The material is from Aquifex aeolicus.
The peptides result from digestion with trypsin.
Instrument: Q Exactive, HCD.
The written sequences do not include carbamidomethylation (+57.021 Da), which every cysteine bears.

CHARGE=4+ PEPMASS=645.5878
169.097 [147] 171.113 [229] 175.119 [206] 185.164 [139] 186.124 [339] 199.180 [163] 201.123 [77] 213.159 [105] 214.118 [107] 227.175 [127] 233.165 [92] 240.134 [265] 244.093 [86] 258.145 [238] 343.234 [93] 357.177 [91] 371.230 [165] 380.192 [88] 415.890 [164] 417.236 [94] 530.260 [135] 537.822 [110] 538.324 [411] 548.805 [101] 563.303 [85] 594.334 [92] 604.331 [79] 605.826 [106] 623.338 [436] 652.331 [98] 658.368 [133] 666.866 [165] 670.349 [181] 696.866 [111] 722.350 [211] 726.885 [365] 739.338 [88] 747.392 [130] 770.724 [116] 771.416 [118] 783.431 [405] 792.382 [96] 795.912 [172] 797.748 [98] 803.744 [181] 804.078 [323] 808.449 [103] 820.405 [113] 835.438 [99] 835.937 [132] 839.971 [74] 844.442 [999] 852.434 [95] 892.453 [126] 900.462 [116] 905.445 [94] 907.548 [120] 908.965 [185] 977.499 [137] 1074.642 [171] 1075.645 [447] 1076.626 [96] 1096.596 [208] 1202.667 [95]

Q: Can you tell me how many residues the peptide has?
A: 22 residues.

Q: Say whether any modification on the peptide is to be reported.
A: No.

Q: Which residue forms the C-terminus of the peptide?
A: Arginine [R].

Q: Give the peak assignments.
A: y(1) +R 175.119 | y(6)(2+) 417.236 | y(10)(2+) 623.338 | y(10)(3+) 415.890 | y(11)(2+) +F 696.866 | y(12)(2+) +T 747.392 | y(13)(2+) +P 795.912 | y(14)(2+) +P 844.442 | y(14)(3+) 563.303 | y(15)(2+) +E 908.965 | y(16)(2+) +H 977.499 | y(19)(3+) +NEL 770.724 | y(20)(3+) +V 803.744 | b(2) +GI 171.113 | b(8) 892.453 | y(14)-H2O(2+) 835.438 | y(14)-NH3(2+) 835.937 | y(15)-NH3(2+) 900.462 | internal NEL 357.177 | internal ELH 380.192 | y(20)(3+) 13C 804.078

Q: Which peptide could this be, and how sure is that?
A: GIVNELHEPPTFPTVDRPYLER
Est. probability: 0.99
Other contenders: none

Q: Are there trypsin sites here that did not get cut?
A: Missed cleavages: none.